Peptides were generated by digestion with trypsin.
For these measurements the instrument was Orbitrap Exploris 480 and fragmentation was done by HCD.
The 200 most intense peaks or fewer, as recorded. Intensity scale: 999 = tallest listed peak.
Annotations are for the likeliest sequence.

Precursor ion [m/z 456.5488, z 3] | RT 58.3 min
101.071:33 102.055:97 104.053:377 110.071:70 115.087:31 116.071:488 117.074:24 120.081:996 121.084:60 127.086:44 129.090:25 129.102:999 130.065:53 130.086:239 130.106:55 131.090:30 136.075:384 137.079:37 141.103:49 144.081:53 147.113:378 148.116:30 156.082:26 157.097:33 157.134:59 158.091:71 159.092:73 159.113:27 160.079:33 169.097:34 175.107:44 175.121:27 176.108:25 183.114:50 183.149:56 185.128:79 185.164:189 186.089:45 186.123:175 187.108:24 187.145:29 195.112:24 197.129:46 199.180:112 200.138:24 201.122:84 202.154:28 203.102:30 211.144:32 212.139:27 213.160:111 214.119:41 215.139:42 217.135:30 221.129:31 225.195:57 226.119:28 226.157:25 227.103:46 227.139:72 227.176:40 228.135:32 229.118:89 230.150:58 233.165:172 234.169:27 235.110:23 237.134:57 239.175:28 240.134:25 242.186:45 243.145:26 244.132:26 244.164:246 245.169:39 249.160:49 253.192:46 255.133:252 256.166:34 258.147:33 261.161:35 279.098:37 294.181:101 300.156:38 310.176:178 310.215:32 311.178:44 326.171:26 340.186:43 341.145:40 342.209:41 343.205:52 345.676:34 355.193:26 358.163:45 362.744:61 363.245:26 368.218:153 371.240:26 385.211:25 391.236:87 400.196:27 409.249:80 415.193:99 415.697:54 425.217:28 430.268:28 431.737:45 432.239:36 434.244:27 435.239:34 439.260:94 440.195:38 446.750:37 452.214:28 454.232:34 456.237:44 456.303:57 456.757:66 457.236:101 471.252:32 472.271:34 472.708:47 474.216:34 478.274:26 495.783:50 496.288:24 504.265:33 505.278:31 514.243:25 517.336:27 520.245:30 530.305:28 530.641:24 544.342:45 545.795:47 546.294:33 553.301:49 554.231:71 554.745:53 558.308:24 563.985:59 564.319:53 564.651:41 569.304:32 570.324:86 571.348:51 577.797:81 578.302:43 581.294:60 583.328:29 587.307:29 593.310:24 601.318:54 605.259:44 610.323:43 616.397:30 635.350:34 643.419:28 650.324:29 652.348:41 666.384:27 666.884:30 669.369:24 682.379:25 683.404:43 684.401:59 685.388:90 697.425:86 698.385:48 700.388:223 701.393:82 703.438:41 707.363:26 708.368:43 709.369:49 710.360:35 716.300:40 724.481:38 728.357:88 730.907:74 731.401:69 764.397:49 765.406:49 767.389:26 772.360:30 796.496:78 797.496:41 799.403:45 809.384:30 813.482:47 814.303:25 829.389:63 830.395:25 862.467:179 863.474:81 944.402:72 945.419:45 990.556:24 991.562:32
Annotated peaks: 102.055 = imm. E; 110.071 = imm. H; 120.081 = imm. F; 121.084 = imm. F M+1; 129.102 = y_1-H2O; 130.086 = y_1-NH3; 130.106 = y_1-H2O M+1; 131.090 = y_1-NH3 M+1; 136.075 = imm. Y; 137.079 = imm. Y M+1; 147.113 = y_1; 148.116 = y_1 M+1; 233.165 = a_2; 234.169 = a_2 M+1; 243.145 = b_2-H2O; 261.161 = b_2; 294.181 = y_2; 415.193 = y_7²⁺; 415.697 = y_7²⁺ M+1; 472.708 = y_8²⁺; 520.245 = y_4-H2O; 554.231 = y_9²⁺; 772.360 = y_6; 829.389 = y_7; 830.395 = y_7 M+1; 944.402 = y_8; 945.419 = b_8
Leading candidate: FLYDGPHDEFK [fairly confident, 95%]
Elemental formula: C65H86N14O19
Calculated monoisotopic mass: 1366.6194 Da
Precursor mass error: +3.8 ppm
Share of listed intensity explained: 31%
Cleavages seen: 7 of 10
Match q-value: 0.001
Measured neutral mass: 1366.625 Da